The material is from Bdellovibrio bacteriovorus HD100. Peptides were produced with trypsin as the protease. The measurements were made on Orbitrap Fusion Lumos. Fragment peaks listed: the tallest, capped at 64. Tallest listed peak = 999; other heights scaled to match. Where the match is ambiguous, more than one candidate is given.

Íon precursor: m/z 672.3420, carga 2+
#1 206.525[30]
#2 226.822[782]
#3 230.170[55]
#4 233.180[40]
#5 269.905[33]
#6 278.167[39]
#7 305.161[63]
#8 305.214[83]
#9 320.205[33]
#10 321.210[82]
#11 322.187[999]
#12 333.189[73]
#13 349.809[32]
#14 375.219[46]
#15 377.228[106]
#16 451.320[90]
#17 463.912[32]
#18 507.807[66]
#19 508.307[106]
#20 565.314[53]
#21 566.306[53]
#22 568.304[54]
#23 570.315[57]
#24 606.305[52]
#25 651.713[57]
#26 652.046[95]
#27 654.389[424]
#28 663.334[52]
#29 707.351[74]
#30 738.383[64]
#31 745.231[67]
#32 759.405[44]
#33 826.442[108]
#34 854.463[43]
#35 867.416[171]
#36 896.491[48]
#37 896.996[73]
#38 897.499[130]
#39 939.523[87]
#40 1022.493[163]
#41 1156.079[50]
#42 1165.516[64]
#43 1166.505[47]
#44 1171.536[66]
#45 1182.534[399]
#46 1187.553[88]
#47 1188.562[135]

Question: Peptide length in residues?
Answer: Length: 9 residues.

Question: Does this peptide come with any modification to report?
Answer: Yes, the following: a TMTpro tag on the N-terminus.

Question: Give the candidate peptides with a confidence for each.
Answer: [TMTpro]-GDETLSDFR (95%)

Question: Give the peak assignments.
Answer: 322.187 [y(2)]; 738.383 [y(6)]; 867.416 [y(7)]; 606.305 [b(3)]; 707.351 [b(4)]; 1022.493 [b(7)]; 305.161 [y(2)-NH3]; 663.334 [parent-H2O++]; 305.214 [intact tag]